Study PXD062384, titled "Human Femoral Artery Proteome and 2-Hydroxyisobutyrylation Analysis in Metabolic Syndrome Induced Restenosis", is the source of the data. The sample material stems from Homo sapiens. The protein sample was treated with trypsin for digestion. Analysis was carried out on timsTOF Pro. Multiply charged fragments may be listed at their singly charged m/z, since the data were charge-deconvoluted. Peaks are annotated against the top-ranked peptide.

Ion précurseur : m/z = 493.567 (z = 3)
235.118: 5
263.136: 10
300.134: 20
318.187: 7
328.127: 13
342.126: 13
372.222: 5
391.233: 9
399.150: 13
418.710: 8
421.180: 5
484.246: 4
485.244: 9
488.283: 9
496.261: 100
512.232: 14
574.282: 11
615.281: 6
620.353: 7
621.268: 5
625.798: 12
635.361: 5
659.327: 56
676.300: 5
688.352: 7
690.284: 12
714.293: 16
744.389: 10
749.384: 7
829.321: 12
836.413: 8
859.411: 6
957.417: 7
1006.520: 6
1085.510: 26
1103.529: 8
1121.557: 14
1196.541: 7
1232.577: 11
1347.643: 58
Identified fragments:
263.14: y2 +PF
391.23: y3 +K
749.38: y6 +DDK
836.41: y7 +S
418.71: y7(2+)
1006.52: y9 +GL
625.80: y11(2+) +ED
1347.64: y12 +P
1103.53: y10-H2O
1232.58: y11-H2O
372.22: int DKK
399.15: int PEDG
512.23: int PEDGL
Shortlist:
1. MPEDGLSDDKKPF 0.99
Mods: none
Formula: C64H99N15O23S
Matched intensity: 30%
Cleavages seen: 7 of 12
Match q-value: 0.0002
Protein match: Caldesmon (CALD1, Q05682)
Measured neutral mass: 1477.679 Da
Specificity: one end was not made by the enzyme
Order taken from the database: E3-D4, G5-L6, D8-K10, P12-F13